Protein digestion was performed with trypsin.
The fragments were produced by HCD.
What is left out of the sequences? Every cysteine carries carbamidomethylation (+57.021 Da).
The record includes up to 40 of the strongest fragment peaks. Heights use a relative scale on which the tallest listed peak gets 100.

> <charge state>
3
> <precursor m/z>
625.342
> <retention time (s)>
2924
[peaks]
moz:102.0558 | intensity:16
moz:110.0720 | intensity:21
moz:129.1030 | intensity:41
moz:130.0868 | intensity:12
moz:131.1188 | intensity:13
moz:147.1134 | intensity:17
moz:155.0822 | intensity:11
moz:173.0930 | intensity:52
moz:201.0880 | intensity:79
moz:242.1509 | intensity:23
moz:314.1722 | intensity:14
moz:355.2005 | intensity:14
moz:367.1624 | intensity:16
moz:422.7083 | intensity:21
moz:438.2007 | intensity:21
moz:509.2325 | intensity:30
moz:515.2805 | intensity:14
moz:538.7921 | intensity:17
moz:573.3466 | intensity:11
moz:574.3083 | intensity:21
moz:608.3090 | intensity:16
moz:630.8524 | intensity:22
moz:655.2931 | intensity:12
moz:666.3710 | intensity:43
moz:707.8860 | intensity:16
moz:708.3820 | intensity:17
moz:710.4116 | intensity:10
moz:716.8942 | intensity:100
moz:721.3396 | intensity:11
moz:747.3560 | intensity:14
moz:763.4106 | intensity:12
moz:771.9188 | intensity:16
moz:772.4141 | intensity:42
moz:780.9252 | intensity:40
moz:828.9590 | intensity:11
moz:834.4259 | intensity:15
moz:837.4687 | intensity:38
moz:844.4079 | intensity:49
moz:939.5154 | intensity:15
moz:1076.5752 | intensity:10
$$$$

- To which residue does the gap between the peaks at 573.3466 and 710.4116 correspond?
  The gap comes to 137.0650. The residue that fits is histidine (H), residue mass 137.0589.

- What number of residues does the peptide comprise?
  Number of residues: 17.

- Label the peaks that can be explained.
  147.1134 -> y1; 573.3466 -> y5; 710.4116 -> y6; 939.5154 -> y8; 1076.5752 -> y9; 538.7921 -> y9++; 574.3083 -> y10++; 630.8524 -> y11++; 666.3710 -> y12++; 716.8942 -> y13++; 780.9252 -> y14++; 837.4687 -> y15++; 201.0880 -> b2; 314.1722 -> b3; 129.1030 -> y1-H2O; 130.0868 -> y1-NH3; 707.8860 -> y13-H2O++; 708.3820 -> y13-NH3++; 771.9188 -> y14-H2O++; 772.4141 -> y14-NH3++; 828.9590 -> y15-NH3++; 173.0930 -> a2; 242.1509 -> int LQ; 102.0558 -> E immonium; 110.0720 -> H immonium

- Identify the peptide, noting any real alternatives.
  AELQTALAHTQHAARQK
Assignment confidence: 99%

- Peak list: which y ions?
  y1, y5, y6, y8, y9, y10, y11, y12, y13, y14 and y15.

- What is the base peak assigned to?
  What appears at m/z 716.8942 is y13++, namely the last 13 residues (TALAHTQHAARQK), charge 2+.

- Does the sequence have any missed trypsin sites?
  n = 1; after R15.